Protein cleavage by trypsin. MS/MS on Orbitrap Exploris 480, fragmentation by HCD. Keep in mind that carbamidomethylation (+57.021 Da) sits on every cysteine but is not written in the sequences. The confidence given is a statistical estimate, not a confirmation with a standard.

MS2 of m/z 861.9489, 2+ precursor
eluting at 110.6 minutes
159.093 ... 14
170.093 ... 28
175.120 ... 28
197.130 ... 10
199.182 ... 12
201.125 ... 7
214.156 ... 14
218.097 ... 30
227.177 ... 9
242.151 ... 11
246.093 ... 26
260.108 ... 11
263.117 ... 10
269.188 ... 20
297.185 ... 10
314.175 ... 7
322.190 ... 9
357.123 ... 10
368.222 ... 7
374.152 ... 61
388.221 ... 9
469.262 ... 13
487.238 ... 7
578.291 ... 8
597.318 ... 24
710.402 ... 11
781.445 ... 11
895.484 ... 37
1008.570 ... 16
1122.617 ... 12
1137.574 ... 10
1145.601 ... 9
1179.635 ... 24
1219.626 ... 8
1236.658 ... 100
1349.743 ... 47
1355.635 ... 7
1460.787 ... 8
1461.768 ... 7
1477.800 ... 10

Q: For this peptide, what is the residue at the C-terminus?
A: R = arginine.

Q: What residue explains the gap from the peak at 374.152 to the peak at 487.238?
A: The distance between the peaks is 113.086, which fits the residue mass of leucine or isoleucine (L/I), 113.084.

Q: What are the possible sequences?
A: NMQLGGNINAIQFFR
Probability: 0.99

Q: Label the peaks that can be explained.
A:
  175.12 y1 +R
  322.19 y2 +F
  469.26 y3 +F
  597.32 y4 +Q
  710.40 y5 +I
  781.45 y6 +A
  895.48 y7 +N
  1008.57 y8 +I
  1122.62 y9 +N
  1179.64 y10 +G
  1236.66 y11 +G
  1349.74 y12 +L
  1477.80 y13 +Q
  246.09 b2 +NM
  374.15 b3 +Q
  487.24 b4 +L
  1219.63 y11-NH3
  1460.79 y13-NH3
  357.12 b3-NH3
  218.10 a2
  214.16 int(QL-CO)
  242.15 int(QL)
  260.11 int(MQ)

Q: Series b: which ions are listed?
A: b2, b3 and b4.

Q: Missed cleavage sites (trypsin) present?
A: None.

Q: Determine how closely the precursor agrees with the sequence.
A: m/z calculated: 861.9409. Resulting error: +9.3 ppm.

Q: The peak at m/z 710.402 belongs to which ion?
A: It is y5 at m/z 710.402: the last 5 residues (IQFFR), charge 1+.